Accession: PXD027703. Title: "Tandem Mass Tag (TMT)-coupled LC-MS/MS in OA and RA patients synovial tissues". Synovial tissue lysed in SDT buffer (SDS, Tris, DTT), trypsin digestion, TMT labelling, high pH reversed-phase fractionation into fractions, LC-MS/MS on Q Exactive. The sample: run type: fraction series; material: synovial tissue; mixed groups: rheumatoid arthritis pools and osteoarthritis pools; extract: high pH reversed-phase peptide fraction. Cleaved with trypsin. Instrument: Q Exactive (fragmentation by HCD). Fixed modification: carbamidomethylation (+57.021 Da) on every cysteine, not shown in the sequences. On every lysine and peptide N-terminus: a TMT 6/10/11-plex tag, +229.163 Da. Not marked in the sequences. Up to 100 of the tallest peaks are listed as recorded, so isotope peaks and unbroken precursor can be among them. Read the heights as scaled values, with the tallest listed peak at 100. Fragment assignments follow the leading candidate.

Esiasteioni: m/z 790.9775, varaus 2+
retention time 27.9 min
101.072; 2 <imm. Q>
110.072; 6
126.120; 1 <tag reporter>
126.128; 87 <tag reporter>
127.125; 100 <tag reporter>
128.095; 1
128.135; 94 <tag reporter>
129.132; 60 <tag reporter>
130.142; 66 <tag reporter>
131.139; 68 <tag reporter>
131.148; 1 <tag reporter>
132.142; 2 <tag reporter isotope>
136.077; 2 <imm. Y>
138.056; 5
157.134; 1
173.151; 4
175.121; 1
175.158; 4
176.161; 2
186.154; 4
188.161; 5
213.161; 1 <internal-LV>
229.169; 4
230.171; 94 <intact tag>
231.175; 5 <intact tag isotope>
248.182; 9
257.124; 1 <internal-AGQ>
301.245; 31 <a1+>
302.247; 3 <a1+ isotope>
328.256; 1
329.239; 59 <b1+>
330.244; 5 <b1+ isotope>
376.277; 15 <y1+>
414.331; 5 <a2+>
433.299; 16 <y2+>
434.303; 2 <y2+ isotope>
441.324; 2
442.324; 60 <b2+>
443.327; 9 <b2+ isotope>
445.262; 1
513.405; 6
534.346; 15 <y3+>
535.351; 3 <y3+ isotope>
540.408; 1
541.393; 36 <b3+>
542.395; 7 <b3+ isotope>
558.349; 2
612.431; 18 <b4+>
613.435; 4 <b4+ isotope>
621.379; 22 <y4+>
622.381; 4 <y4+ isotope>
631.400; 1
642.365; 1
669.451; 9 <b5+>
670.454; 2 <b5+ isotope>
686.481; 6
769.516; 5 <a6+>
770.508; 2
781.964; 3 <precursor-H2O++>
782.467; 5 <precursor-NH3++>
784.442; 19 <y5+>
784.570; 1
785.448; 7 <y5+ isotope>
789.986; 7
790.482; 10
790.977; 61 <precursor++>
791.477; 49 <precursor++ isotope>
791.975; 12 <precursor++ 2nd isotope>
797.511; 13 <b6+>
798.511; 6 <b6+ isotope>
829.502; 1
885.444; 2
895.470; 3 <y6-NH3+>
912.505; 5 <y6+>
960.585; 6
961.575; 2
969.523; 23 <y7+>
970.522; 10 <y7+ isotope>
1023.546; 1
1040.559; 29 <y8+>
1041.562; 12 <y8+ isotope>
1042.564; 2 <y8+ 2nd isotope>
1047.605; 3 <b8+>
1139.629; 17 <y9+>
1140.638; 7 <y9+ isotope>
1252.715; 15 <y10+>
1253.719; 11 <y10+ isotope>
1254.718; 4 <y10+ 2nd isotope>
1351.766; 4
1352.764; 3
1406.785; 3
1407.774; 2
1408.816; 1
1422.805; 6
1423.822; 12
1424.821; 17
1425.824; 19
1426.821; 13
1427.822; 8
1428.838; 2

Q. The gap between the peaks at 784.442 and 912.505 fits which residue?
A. A difference of 128.063 is observed; it matches glutamine (Q), residue mass 128.059.

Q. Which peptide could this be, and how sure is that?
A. VLVAGQYSTGK
Reliability: 0.99